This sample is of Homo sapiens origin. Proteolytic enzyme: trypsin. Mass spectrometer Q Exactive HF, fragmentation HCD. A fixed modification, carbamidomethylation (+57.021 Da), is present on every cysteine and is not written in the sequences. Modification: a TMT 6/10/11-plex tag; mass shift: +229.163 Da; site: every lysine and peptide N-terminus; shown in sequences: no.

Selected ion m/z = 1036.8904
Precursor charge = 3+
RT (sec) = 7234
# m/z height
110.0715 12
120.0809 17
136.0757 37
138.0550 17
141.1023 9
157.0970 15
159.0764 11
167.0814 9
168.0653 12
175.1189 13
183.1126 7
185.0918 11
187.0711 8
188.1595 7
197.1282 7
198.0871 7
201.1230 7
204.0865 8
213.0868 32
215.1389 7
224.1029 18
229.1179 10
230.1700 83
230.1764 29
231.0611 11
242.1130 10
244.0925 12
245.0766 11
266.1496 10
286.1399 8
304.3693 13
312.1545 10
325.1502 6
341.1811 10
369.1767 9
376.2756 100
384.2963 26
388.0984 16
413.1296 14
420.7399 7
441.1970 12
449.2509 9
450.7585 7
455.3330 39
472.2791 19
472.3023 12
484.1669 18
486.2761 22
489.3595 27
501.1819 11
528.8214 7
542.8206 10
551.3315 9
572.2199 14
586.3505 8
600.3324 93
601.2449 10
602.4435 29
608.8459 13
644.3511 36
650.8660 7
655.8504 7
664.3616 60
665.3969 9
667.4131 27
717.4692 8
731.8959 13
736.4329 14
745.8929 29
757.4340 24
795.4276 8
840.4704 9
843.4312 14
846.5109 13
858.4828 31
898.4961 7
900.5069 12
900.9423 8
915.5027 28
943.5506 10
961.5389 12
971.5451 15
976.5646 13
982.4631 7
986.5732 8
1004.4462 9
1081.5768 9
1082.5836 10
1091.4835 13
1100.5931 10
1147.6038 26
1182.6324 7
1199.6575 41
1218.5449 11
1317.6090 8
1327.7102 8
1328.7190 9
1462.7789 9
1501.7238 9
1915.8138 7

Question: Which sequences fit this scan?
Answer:
#1 RAEISNAIDQYVTGTIGEDEDLIK (prob. 0.99)

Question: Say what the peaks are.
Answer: immonium Y at 136.0757, cleaved tag at 230.1700, y1 at 376.2756, b6^2 at 450.7585, b7^2 at 486.2761, y2 at 489.3595, b8^2 at 542.8206, b3 at 586.3505, b9^2 at 600.3324, y3 at 602.4435, b10-17^2 at 655.8504, b10^2 at 664.3616, y4 at 717.4692, b11^2 at 745.8929, b12^2 at 795.4276, y5 at 846.5109, b6 at 900.5069, a7 at 943.5506, y6 at 961.5389, b7 at 971.5451, y8 at 1147.6038, b9-17 at 1182.6324, b9 at 1199.6575, b10 at 1327.7102, b10 isotope at 1328.7190

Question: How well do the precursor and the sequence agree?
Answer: The computed m/z is 1036.8870; the error is therefore +3.3 ppm.

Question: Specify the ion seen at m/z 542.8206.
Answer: The ion observed at m/z 542.8206 is b8^2. It represents the first 8 residues (RAEISNAI), charge 2+.